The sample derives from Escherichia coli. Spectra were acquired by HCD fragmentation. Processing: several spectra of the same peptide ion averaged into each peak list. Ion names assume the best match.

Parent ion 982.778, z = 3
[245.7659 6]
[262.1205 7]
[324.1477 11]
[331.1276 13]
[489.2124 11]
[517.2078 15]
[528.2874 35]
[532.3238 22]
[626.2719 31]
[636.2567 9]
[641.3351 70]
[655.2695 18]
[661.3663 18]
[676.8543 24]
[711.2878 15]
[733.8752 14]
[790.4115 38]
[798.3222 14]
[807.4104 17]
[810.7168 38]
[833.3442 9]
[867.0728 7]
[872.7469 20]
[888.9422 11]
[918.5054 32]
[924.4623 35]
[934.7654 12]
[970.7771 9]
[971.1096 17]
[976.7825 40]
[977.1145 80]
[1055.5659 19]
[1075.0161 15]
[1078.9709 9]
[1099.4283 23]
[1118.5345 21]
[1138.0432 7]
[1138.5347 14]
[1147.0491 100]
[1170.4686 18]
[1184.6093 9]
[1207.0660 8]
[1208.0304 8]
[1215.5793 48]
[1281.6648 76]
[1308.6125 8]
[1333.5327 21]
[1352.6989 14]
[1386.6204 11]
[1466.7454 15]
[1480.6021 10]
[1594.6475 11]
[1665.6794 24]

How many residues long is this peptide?
The peptide has 26 residues.

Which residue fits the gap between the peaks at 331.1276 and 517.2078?
The gap comes to 186.0802. The residue that fits is tryptophan (W), residue mass 186.0793.

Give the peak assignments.
532.3238 is y5, 661.3663 is y6 +E, 790.4115 is y7 +E, 918.5054 is y8 +K, 1055.5659 is y9 +H, 528.2874 is y9 2+, 1184.6093 is y10 +E, 1281.6648 is y11 +P, 641.3351 is y11 2+, 1352.6989 is y12 +A, 676.8543 is y12 2+, 1466.7454 is y13 +N, 733.8752 is y13 2+, 807.4104 is y14 2+ +F, 888.9422 is y15 2+ +Y, 924.4623 is y16 2+ +A, 1075.0161 is y18 2+ +WD, 1118.5345 is y19 2+ +S, 1147.0491 is y20 2+ +G, 1215.5793 is y21 2+ +H, 1308.6125 is y22 2+ +W, 934.7654 is y24 3+ +GE, 331.1276 is b4, 517.2078 is b5 +W, 711.2878 is b7 +HG, 798.3222 is b8 +S, 1099.4283 is b10 +WD, 1170.4686 is b11 +A, 1333.5327 is b12 +Y, 1480.6021 is b13 +F, 1594.6475 is b14 +N, 1665.6794 is b15 +A, 833.3442 is b15 2+, 1078.9709 is b19 2+, 1386.6204 is b25 2+, 1138.0432 is y20-H2O 2+, 1138.5347 is y20-NH3 2+, 1207.0660 is y21-NH3 2+, 636.2567 is b6-H2O, 489.2124 is a5, 976.7825 is precursor-H2O 3+, 977.1145 is precursor-NH3 3+, 262.1205 is int. FN, 324.1477 is int. WH

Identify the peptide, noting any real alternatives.
GSGEWHGSWDAYFNAPEHKEEGATKR 99%